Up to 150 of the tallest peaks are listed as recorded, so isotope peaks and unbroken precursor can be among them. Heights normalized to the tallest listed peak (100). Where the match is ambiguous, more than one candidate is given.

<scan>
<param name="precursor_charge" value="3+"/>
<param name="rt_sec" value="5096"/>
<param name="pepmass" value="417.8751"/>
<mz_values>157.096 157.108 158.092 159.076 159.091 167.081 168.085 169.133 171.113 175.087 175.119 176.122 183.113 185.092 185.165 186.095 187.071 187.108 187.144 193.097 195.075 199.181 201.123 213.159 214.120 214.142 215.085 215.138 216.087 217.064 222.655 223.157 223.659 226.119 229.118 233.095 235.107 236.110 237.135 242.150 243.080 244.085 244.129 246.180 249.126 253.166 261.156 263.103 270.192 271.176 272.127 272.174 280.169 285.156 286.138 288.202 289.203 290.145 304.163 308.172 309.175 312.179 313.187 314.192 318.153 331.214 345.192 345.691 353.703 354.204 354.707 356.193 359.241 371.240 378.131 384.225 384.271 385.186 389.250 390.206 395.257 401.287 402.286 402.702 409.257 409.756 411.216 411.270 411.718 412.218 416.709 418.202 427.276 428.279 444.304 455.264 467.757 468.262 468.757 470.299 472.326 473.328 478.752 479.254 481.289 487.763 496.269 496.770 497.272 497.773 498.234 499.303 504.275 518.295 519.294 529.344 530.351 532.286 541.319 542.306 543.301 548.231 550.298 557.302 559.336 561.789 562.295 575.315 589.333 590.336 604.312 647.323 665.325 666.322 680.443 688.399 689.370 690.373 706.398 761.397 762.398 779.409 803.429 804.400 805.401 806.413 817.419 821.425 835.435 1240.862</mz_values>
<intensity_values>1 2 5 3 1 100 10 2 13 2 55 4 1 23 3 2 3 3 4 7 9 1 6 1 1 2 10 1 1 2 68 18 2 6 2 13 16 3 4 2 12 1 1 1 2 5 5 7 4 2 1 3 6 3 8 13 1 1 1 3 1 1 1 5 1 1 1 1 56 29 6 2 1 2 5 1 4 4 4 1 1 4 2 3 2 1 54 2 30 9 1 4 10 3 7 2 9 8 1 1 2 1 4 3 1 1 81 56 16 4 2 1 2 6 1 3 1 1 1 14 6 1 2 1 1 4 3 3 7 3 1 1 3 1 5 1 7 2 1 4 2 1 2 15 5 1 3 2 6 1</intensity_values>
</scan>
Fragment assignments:
- y1 +R, 175.119
- y3 +LR, 444.304
- y3++, 222.655
- y4 +D, 559.336
- y4++, 280.169
- y5 +F, 706.398
- y5++, 353.703
- y6 +D, 821.425
- y6++, 411.216
- y7++ +I, 467.757
- y8++ +G, 496.269
- y9++ +M, 561.789
- y1-H2O, 157.108
- y1-NH3, 158.092
- y2-NH3, 314.192
- y3-NH3, 427.276
- y3-NH3++, 214.142
- y4-H2O, 541.319
- y4-NH3, 542.306
- y5-NH3, 689.370
- y5-NH3++, 345.192
- y6-NH3, 804.400
- y6-NH3++, 402.702
- b2-H2O, 243.080
- a2, 233.095
- int GI, 171.113
- int ID-CO, 201.123
- int ID, 229.118
- int DF-CO, 235.107
- int DF, 263.103
- int LR, 270.192
- int GID, 286.138
- int DFD, 378.131
- int FDLR, 532.286
- y1 iso1, 176.122
- y3++ iso1, 223.157
- y3++ iso2, 223.659
- int DF-CO iso1, 236.110
- b2-H2O iso1, 244.085
- y5-NH3++ iso1, 345.691
- y5++ iso1, 354.204
- y5++ iso2, 354.707
- y6++ iso1, 411.718
- y6++ iso2, 412.218
- y3-NH3 iso1, 428.279
- y7++ iso1, 468.262
- y8++ iso1, 496.770
- y8++ iso2, 497.272
- y8++ iso3, 497.773
- y9++ iso1, 562.295
- y5-NH3 iso1, 690.373
- y6-NH3 iso1, 805.401
Putative IDs:
- EMGIDFDLRR [very high]
Calculated mass: 1250.6078 Da | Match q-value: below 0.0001 | Organism: Ruegeria pomeroyi | Neutral mass: 1250.603 Da

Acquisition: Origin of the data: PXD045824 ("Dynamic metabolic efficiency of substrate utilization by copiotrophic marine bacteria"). The study covers Alteromonas macleodii and Ruegeria pomeroyi DSS-3. Sample conditions: strain: DSS-3; material: cells; medium: glucose + acetate. The protein sample was treated with trypsin for digestion. What were the spectra measured on? Orbitrap Fusion.